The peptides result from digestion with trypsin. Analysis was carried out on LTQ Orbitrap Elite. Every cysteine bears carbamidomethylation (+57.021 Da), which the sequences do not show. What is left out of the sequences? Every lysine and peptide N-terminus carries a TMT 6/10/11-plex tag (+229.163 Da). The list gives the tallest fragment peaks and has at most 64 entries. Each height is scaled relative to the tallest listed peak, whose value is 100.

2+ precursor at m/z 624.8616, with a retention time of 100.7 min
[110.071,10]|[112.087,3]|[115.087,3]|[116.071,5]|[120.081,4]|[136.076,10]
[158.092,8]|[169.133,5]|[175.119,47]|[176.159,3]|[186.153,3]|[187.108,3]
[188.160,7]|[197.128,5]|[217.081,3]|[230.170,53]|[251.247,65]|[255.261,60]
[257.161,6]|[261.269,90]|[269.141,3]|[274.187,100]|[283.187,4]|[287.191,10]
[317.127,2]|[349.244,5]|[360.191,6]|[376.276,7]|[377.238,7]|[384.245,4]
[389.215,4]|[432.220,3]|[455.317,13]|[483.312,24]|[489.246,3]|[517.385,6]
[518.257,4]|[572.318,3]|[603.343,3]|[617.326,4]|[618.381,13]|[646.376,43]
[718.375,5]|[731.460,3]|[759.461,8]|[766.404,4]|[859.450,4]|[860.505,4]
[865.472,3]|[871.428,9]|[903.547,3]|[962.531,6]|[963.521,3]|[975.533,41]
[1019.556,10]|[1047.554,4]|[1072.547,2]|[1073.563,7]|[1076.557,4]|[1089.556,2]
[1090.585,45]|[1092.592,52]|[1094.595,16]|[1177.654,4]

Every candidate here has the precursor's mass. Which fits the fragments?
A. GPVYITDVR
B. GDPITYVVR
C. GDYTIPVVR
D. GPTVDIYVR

A
The matched b and y ions number 14 for A, 5 for B, 5 for C and 7 for D.

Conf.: confident, 99%
Peak annotations:
112.087	imm. R-NH3
136.076	imm. Y
158.092	y1-NH3+
175.119	y1+
230.170	tag ion
257.161	y2-NH3+
274.187	y2+
287.191	b1+
360.191	PVY internal
384.245	b2+
389.215	y3+
455.317	a3+
483.312	b3+
603.343	y5+
618.381	a4+
646.376	b4+
731.460	a5+
759.461	b5+
766.404	y6+
860.505	b6+
865.472	y7+
962.531	y8+
975.533	b7+